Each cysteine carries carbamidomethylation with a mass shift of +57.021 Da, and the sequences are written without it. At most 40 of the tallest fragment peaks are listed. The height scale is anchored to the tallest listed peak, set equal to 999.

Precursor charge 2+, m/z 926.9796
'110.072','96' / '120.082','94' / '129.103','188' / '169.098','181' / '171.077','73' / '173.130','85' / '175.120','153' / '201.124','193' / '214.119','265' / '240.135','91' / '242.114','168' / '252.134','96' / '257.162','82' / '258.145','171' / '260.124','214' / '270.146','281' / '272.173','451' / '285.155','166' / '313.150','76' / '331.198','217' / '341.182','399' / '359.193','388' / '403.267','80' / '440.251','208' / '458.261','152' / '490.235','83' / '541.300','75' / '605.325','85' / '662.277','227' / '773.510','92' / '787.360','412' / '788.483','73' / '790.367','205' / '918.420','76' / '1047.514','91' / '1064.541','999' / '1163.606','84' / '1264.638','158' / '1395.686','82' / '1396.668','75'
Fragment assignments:
y3+	403.267
y5+	605.325
y9+	1064.541
y10+	1163.606
y12+	1395.686
b2+	201.124
b4+	359.193
b5+	458.261
y1-H2O+	129.103
y2-H2O+	257.162
y2-NH3+	258.145
y9-NH3+	1047.514
b3-H2O+	270.146
b4-H2O+	341.182
b5-H2O+	440.251
a2+	173.130
a4+	331.198
int(TSA-H2O)	242.114
int(TSA)	260.124
int(PTN)	313.150
int(PTNFSD)	662.277
immonium F	120.082
Assignment: VTSAVMTVPTNFSDKQK
Assignment confidence: 99%
Molecular formula: C80H133N21O27S
Monoisotopic mass: 1851.9400 Da
Explained intensity: 62%
Backbone bonds with an ion: 7 of 16
Taxon: Neurospora crassa
Measured neutral mass: 1851.945 Da

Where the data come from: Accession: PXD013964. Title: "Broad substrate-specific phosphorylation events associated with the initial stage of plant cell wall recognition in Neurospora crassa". The biological material was derived from Neurospora crassa. Sample conditions: strain: FGSC 2489; genotype: wild type; medium: Vogel's salts, pre-grown on 2% sucrose; treatment: cellobiose; dose: 0.5%; time: 2 minute. Proteolysis: trypsin. Spectra were acquired on Q Exactive.